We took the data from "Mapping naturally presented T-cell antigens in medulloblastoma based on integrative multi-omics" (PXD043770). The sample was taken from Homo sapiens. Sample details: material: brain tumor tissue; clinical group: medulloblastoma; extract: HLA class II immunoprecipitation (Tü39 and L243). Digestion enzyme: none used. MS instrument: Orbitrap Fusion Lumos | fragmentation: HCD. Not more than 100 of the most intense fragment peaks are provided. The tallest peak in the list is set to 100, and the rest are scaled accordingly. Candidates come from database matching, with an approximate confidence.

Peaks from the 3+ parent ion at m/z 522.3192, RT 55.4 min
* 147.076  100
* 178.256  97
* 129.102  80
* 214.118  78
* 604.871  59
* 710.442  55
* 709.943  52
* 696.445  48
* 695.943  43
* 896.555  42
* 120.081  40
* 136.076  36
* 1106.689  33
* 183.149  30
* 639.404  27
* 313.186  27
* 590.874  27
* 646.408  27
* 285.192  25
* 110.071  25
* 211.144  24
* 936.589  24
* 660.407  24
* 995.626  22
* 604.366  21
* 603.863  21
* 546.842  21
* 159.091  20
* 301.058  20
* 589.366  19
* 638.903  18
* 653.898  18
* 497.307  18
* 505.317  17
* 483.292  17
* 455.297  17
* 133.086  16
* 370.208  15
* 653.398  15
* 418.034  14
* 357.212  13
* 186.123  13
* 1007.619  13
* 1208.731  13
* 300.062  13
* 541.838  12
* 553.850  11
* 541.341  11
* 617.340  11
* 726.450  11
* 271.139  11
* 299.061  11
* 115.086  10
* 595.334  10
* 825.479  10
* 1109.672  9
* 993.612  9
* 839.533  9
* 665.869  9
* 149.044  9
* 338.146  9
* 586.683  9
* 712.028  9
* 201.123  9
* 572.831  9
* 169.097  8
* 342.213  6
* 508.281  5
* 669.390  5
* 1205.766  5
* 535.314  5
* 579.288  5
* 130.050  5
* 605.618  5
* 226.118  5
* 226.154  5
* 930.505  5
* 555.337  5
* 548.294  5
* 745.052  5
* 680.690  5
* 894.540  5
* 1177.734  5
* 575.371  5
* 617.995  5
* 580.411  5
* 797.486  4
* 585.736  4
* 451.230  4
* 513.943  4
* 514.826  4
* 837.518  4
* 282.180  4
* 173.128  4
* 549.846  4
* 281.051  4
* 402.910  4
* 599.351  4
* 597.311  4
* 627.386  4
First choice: GGVVGIKVDKGVVPLAG
Posterior probability: 99%
Next best: none found
Modified residues: none; Precursor error: +0.6 ppm; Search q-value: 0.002; Protein match: Fructose-bisphosphate aldolase A (ALDOA, P04075); Protein's organism: Homo sapiens; Observed mass: 1563.936 Da
Ions assigned: 147.076 -> y_2 +AG | 357.212 -> y_4 +PL | 214.118 -> b_3 +GGV | 313.186 -> b_4 +V | 370.208 -> b_5 +G | 483.292 -> b_6 +I | 825.479 -> b_9 +KVD | 1109.672 -> b_12 +KGV | 555.337 -> b_12++ | 1208.731 -> b_13 +V | 604.871 -> b_13++ | 653.398 -> b_14++ +P | 709.943 -> b_15++ +L | 1177.734 -> y_12-H2O | 589.366 -> y_12-H2O++ | 186.123 -> a_3 | 285.192 -> a_4 | 342.213 -> a_5 | 455.297 -> a_6 | 797.486 -> a_9 | 282.180 -> internal PLA | 653.898 -> b_14++ isotope | 710.442 -> b_15++ isotope